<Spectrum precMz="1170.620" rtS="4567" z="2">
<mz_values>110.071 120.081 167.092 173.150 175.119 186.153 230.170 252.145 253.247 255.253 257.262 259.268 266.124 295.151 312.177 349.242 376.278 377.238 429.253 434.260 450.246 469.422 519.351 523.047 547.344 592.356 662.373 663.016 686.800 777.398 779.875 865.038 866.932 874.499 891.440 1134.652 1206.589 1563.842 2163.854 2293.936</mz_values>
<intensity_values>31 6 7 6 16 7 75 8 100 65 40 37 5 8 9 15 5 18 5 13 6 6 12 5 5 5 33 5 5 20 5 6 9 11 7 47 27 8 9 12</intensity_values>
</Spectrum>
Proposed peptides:
#1 [+229.1629]-FGLDDNTVDFIGHALALHR (0.99)
Elemental formula: C103[13C]4H163N28[15N]O30
Share of listed intensity explained: 52%
Species: Pisum sativum
Neutral mass: 2339.225 Da
Order taken from the database: T7-D9, F10-I11, G12-L17
Explained peaks:
immonium H 110.071
immonium F 120.081
y1 175.119
intact tag 230.170
internal GHA 266.124
y2-NH3 295.151
y2 312.177
a1 349.242
b1 377.238
b2 434.260
a3 519.351
b3 547.344
y5-NH3 592.356
b4 662.373
b5 777.398
y8 874.499
b6 891.440
y10 1134.652
b9 1206.589
y14 1563.842

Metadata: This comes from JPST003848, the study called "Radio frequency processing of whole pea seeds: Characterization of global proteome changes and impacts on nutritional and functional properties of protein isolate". The sample derives from Lathyrus oleraceus subsp. oleraceus. Protease used: trypsin. The instrument was Q Exactive.